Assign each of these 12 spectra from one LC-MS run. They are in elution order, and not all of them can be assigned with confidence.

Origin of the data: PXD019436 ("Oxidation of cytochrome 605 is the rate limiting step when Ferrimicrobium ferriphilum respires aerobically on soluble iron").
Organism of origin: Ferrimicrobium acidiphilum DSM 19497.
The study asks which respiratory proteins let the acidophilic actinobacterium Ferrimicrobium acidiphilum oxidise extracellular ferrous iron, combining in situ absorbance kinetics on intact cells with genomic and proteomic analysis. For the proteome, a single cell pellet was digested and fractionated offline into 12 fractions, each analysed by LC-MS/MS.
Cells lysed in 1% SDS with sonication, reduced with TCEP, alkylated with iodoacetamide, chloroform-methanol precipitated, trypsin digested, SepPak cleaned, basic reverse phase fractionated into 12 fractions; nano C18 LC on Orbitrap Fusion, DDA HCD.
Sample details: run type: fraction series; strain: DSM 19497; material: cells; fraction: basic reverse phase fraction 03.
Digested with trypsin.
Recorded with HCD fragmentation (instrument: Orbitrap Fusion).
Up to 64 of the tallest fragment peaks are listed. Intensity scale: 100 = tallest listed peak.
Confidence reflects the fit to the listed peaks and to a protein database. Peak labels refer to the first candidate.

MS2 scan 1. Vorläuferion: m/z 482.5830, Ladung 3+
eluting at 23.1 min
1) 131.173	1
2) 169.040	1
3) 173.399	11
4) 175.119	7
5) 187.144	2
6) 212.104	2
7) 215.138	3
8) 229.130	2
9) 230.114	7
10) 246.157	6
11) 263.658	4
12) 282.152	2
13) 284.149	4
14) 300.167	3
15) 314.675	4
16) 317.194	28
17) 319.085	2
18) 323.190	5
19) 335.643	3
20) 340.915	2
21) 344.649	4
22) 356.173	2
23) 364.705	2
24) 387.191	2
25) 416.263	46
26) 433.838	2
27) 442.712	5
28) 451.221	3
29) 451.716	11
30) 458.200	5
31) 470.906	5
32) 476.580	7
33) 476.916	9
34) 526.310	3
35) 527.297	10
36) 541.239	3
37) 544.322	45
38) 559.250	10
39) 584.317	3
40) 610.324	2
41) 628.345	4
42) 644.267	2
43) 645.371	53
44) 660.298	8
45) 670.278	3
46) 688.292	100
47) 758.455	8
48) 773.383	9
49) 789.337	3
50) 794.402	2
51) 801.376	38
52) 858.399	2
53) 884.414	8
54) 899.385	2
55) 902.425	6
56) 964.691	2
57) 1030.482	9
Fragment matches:
y1 +R	175.119
y2 +A	246.157
y3 +A	317.194
y4 +V	416.263
y5 +Q	544.322
y6 +T	645.371
y6^2	323.190
y7 +I	758.455
b4	458.200
b5 +T	559.250
b6 +E	688.292
b6^2	344.649
b7 +I	801.376
b8 +T	902.425
b8^2	451.716
b9 +Q	1030.482
y2-17	229.130
y3-17	300.167
y5-17	527.297
y6-17	628.345
y6-17^2	314.675
b5-18	541.239
b6-18	670.278
b6-18^2	335.643
b8-18	884.414
b8-18^2	442.712
a6	660.298
a7	773.383
p-18^3	476.580
IT-28 internal	187.144
TQ-18 internal	212.104
IT internal	215.138
TQ internal	230.114
p-18^3 isotope	476.916
Candidates:
  ARN(+0.98)DTEITQVAAR (0.90)
Modified residues: deamidation on N3 | Bond coverage: 9 of 12 | Organism: Ferrimicrobium acidiphilum | Observed mass: 1444.727 Da

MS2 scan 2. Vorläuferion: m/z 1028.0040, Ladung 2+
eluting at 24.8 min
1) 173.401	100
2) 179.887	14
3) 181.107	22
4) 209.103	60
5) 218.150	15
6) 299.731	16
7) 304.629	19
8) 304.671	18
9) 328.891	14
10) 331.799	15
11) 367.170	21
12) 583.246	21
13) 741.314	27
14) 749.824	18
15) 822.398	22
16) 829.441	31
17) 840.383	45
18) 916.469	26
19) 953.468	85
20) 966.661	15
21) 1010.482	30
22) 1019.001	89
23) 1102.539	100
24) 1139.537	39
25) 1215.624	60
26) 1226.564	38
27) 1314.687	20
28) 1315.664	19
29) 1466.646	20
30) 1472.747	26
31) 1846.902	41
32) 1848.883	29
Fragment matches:
y2 +AK	218.150
y9	829.441
y10 +S	916.469
y12 +GE	1102.539
y13 +I	1215.624
y14 +V	1314.687
y16 +GT	1472.747
y20	1846.902
b2 +HA	209.103
b4 +SA	367.170
b6 +SQ(+0.98)	583.246
b8 +GT	741.314
b9 +V	840.383
b10 +I	953.468
b11 +G	1010.482
b12 +E	1139.537
b13 +S	1226.564
a2	181.107
p-18^2	1019.001
Candidates:
  HASASQ(+0.98)GTVIGESPAAGQ(+0.98)SVAK (0.85)
Modified residues: deamidation on Q6 and deamidation on Q18 | Bond coverage: 10 of 21 | Organism: Ferrimicrobium acidiphilum | Observed mass: 2053.993 Da

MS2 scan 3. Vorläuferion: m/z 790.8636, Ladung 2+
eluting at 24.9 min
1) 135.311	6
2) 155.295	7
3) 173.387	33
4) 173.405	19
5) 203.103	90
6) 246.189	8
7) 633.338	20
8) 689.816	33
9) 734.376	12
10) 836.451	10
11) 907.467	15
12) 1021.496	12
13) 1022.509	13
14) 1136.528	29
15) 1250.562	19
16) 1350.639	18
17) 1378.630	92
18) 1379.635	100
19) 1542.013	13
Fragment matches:
y2 +PS	203.103
b5	633.338
b6 +T	734.376
b9 +TAD	1021.496
b10 +D	1136.528
b11 +N	1250.562
b12 +Q	1378.630
b12^2	689.816
a12	1350.639
b12 isotope	1379.635
Candidates:
  RTEVFTTADDNQPS (0.90)
Modified residues: none | Bond coverage: 6 of 13 | Organism: Ferrimicrobium acidiphilum | Observed mass: 1579.713 Da

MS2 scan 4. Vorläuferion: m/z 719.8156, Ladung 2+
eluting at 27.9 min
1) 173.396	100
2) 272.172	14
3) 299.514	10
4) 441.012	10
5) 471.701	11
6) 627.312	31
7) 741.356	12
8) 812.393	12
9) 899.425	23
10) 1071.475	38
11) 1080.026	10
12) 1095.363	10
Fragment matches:
y2 +PR	272.172
y5 +PEQ(+0.98)	627.312
y6 +N	741.356
y7 +A	812.393
y8 +S	899.425
y10 +GD	1071.475
Candidates:
  GYFGDSANPEQ(+0.98)PR (0.95)
Modified residues: deamidation on Q11 | Bond coverage: 6 of 12 | Organism: Ferrimicrobium acidiphilum | Observed mass: 1437.617 Da

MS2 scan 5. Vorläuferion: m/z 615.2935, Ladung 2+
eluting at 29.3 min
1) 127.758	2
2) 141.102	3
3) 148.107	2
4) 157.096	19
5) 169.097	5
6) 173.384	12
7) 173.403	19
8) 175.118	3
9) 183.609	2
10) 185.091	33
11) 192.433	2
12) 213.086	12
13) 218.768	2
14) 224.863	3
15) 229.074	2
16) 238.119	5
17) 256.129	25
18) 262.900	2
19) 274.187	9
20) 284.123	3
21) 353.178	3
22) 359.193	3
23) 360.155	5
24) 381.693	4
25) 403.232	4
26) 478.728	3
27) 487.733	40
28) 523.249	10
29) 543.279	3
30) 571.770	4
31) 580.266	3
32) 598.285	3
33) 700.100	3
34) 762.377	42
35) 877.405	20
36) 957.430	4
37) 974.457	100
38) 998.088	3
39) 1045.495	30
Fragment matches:
y1 +R	175.118
y2 +V	274.187
y3 +E	403.232
y6 +FPD	762.377
y6^2	381.693
y7 +D	877.405
y8 +P	974.457
y8^2	487.733
y9 +A	1045.495
y9^2	523.249
y10^2 +P	571.770
b2 +SP	185.091
b3 +A	256.129
b4 +P	353.178
y5-17	598.285
y8-17	957.430
y8-18^2	478.728
b3-18	238.119
a2	157.096
PA-28 internal	141.102
PA internal	169.097
PD internal	213.086
APD internal	284.123
PDF internal	360.155
Candidates:
  SPAPDFPDEVR (0.99)
Modified residues: none | Bond coverage: 8 of 10 | Organism: Ferrimicrobium acidiphilum | Observed mass: 1228.572 Da

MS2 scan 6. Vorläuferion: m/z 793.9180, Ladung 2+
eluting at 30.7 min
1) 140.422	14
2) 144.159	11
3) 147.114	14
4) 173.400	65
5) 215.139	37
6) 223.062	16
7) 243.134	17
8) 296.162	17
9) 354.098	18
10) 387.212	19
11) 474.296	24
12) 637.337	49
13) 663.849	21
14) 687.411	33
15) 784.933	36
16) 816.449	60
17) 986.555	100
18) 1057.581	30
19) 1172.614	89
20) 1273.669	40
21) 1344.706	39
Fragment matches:
y1 +K	147.114
y4 +VVE	474.296
y7 +GGV	687.411
y8 +E	816.449
y10 +GL	986.555
y12 +N(+0.98)A	1172.614
y13 +T	1273.669
y13^2	637.337
y14 +A	1344.706
b2 +Q(+0.98)I	243.134
y14-18^2	663.849
b3-18	296.162
a2	215.139
Candidates:
  Q(+0.98)IATN(+0.98)AGLEGGVVVEK (0.98)
Modified residues: deamidation on Q1 and deamidation on N5 | Bond coverage: 8 of 15 | Organism: Ferrimicrobium acidiphilum | Observed mass: 1585.821 Da

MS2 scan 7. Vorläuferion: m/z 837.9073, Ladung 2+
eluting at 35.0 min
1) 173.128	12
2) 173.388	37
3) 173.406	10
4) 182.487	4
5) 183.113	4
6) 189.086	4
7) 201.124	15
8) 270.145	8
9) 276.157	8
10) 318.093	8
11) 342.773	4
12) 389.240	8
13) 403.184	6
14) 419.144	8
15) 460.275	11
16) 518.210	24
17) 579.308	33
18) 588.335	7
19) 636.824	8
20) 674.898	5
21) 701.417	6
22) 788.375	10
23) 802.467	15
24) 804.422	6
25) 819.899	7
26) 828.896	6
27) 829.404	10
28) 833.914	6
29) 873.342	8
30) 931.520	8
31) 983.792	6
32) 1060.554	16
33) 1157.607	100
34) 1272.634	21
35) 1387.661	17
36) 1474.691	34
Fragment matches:
y2 +EK	276.157
y3 +L	389.240
y4 +A	460.275
y5 +Q	588.335
y6 +L	701.417
y7 +T	802.467
y8 +E	931.520
y9 +E	1060.554
y10 +P	1157.607
y10^2	579.308
y11 +N(+0.98)	1272.634
y11^2	636.824
y12 +D	1387.661
y13 +S	1474.691
y14^2 +T	788.375
b2 +VT	201.124
b4 +SD	403.184
b5 +N(+0.98)	518.210
b8 +PEE	873.342
b2-18	183.113
b3-18	270.145
a2	173.128
p-18^2	828.896
p-17^2	829.404
TS internal	189.086
SDN(+0.98) internal	318.093
TSDN(+0.98) internal	419.144
Candidates:
  VTSDN(+0.98)PEETLQALEK (0.99)
Modified residues: deamidation on N5 | Bond coverage: 13 of 14 | Organism: Ferrimicrobium acidiphilum | Observed mass: 1673.800 Da

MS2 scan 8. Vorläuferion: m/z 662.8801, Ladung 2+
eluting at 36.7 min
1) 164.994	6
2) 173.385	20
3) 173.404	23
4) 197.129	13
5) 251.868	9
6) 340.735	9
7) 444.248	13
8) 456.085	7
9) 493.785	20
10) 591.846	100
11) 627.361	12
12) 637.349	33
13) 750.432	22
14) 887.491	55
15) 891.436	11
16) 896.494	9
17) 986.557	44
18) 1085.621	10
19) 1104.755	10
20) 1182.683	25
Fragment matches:
y4	637.349
y5 +I	750.432
y6 +H	887.491
y6^2	444.248
y7 +V	986.557
y7^2	493.785
y8 +V	1085.621
y9 +P	1182.683
y9^2	591.846
y10^2 +A	627.361
PV internal	197.129
Candidates:
  AAPVVHIWYLR (0.99)
Modified residues: none | Bond coverage: 7 of 10 | Organism: Ferrimicrobium acidiphilum | Observed mass: 1323.746 Da

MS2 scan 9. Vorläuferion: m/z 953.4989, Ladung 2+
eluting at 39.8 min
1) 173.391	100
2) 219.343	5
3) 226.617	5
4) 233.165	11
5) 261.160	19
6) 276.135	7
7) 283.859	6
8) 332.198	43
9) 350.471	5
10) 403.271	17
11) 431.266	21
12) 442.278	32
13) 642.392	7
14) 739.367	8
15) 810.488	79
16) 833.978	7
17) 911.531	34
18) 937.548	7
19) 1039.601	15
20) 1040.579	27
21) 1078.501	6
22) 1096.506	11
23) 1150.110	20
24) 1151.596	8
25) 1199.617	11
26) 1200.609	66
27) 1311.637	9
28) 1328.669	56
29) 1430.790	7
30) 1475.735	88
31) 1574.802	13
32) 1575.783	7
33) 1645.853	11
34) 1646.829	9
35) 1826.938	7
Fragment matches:
y4	442.278
y6 +TV	642.392
y8 +PA	810.488
y9 +T	911.531
y10 +Q(+0.98)	1040.579
y11 +C(+57.02)	1200.609
y12 +Q	1328.669
y13 +F	1475.735
y14 +V	1574.802
y15 +A	1645.853
b2 +FI	261.160
b3 +A	332.198
b4 +V	431.266
b9	1096.506
y12-17	1311.637
b9-18	1078.501
a2	233.165
a4	403.271
FQ internal	276.135
Candidates:
  FIAVFQC(+57.02)Q(+0.98)TPATVGPIR (0.98)
Modified residues: carbamidomethylation on C7 and deamidation on Q8 | Bond coverage: 10 of 16 | Organism: Ferrimicrobium acidiphilum | Observed mass: 1904.983 Da

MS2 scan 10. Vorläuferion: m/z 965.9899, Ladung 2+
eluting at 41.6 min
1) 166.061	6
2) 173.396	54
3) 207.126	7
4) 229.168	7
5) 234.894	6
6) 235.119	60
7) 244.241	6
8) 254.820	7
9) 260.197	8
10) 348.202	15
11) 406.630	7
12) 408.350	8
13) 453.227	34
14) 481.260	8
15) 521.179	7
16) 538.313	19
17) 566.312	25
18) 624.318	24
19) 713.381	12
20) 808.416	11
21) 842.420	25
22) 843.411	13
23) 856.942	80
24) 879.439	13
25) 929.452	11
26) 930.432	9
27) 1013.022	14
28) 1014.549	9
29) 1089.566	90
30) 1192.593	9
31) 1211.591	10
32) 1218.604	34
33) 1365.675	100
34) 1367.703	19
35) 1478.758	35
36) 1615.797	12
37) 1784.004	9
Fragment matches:
y2 +IK	260.197
y8	879.439
y10 +PL	1089.566
y11 +Q(+0.98)	1218.604
y12 +F	1365.675
y13 +I	1478.758
y14 +H	1615.797
y14^2	808.416
y15^2 +P	856.942
b4	453.227
b5 +I	566.312
b6 +F	713.381
b7 +Q(+0.98)	842.420
a5	538.313
PH-28 internal	207.126
PH internal	235.119
PHI internal	348.202
PHIFQ(+0.98) internal	624.318
Candidates:
  AFPHIFQ(+0.98)PLSAMNSQ(+0.98)IK (0.65)
  AFPHIFQ(+0.98)PLSAMN(+0.98)SQIK (0.30)
Organism: Ferrimicrobium acidiphilum | Observed mass: 1929.965 Da

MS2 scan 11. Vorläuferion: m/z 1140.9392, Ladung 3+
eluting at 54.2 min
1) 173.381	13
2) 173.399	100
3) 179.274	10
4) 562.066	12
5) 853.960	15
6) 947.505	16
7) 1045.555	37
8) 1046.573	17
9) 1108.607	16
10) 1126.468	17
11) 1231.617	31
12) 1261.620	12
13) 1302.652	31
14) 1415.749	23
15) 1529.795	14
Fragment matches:
y11	1045.555
y13 +DA	1231.617
y14 +A	1302.652
y15 +L	1415.749
b11	1108.607
b17^2	853.960
Candidates:
  LGREPQAGSVIGELELGWLLADAPVSAITGTN(+0.98)GK (0.45)
Observed mass: 3419.796 Da

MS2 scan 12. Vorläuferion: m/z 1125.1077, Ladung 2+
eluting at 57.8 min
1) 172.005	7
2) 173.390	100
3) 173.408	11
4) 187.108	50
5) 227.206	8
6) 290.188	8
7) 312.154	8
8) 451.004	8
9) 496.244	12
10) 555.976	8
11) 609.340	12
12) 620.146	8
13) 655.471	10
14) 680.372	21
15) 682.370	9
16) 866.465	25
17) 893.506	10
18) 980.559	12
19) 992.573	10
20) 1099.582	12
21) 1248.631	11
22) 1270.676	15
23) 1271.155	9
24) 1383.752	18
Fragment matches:
y2 +PA	187.108
y7	682.370
y9 +PS	866.465
b9	893.506
b10 +V	992.573
b12 +DY	1270.676
b13 +L	1383.752
PVD internal	312.154
PSPVD internal	496.244
Candidates:
  GVQPLLDAVVDYLPSPVDIAPA (0.90)
Modified residues: none | Bond coverage: 6 of 21 | Organism: Ferrimicrobium acidiphilum | Observed mass: 2248.201 Da